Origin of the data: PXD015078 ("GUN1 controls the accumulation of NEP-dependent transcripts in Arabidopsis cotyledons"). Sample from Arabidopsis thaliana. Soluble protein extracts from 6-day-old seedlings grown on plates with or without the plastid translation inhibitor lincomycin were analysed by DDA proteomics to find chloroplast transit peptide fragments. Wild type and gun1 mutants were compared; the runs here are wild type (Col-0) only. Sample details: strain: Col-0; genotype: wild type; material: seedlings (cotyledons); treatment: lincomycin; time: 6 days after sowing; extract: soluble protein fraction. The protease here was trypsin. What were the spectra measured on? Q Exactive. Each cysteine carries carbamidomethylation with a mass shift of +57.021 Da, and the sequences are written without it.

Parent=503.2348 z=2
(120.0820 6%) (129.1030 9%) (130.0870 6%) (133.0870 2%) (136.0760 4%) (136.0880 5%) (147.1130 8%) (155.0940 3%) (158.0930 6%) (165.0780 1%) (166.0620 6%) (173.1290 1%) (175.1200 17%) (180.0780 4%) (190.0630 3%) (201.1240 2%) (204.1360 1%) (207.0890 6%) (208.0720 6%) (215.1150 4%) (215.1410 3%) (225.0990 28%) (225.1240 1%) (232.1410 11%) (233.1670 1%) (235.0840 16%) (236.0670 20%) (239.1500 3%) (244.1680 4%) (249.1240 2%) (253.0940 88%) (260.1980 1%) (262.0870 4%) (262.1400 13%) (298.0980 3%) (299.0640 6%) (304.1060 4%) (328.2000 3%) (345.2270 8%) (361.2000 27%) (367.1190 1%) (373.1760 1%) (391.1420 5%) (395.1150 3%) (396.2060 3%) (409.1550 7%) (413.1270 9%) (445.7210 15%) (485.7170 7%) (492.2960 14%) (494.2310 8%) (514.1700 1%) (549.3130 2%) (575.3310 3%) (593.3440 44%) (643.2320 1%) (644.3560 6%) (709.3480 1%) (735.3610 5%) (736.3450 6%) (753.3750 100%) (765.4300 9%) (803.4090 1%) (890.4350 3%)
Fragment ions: [(753.38, "y6"), (253.09, "b2"), (593.34, "y5"), (225.10, "a2"), (175.12, "y1"), (235.08, "b2-H2O"), (445.72, "y7++"), (492.30, "y4"), (232.14, "y2"), (413.13, "b3"), (494.23, "p-H2O++"), (345.23, "y3"), (409.16, "internal-CTF"), (158.09, "y1-NH3"), (736.35, "y6-NH3"), (120.08, "immonium F"), (735.36, "y6-H2O"), (215.12, "y2-NH3"), (262.09, "internal-CT"), (575.33, "y5-H2O"), (395.12, "b3-H2O"), (890.44, "y7"), (328.20, "y3-NH3"), (298.10, "internal-HC"), (249.12, "internal-TF"), (514.17, "b4"), (643.23, "b5-H2O")]
Best match: DHCTFIGR
How sure: firm, 99%
Formula: C42H64N14O13S
Theoretical neutral mass: 1004.4498 Da
Mass error: +5.2 ppm
Explained intensity: 69%
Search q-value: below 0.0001
Measured neutral mass: 1004.455 Da
Order not fixed by the main ion series: none